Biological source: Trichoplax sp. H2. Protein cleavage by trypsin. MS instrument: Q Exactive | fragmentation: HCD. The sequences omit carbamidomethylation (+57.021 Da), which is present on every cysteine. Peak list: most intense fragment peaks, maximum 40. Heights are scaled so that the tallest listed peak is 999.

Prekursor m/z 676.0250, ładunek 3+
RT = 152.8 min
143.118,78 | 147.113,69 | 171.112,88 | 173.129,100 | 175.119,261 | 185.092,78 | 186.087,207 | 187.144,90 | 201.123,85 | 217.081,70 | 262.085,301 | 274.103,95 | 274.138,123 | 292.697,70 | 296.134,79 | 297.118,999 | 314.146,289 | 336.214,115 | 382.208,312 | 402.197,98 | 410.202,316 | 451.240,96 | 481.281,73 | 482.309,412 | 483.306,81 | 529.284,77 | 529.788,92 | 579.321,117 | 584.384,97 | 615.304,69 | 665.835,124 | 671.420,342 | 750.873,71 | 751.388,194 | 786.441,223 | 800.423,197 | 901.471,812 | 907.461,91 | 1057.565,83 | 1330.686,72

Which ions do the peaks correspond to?
175.12 y1+ +R, 584.38 y5+, 292.70 y5++, 671.42 y6+ +S, 336.21 y6++, 786.44 y7+ +D, 901.47 y8+ +N(deam), 451.24 y8++, 1057.57 y10+ +GV, 529.28 y10++, 615.30 y12++ +GD, 665.84 y13++ +T, 800.42 y16++ +VAV, 186.09 b2+ +QG, 314.15 b3+ +Q, 296.13 b3-H2O+, 297.12 b3-NH3+, 410.20 b4-NH3+, 579.32 b6-H2O+, 143.12 int. VA-CO, 171.11 int. VA, 173.13 int. VT-CO, 185.09 int. SP, 201.12 int. VT, 274.10 int. TGD, 529.79 y10++ 13C

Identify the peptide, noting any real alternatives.
QGQIVAVTGDGVN(deam)DSPALKR - 0.99

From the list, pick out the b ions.
b2 and b3.

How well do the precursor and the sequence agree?
Compared with the calculated m/z (676.0236), the error amounts to +2.0 ppm.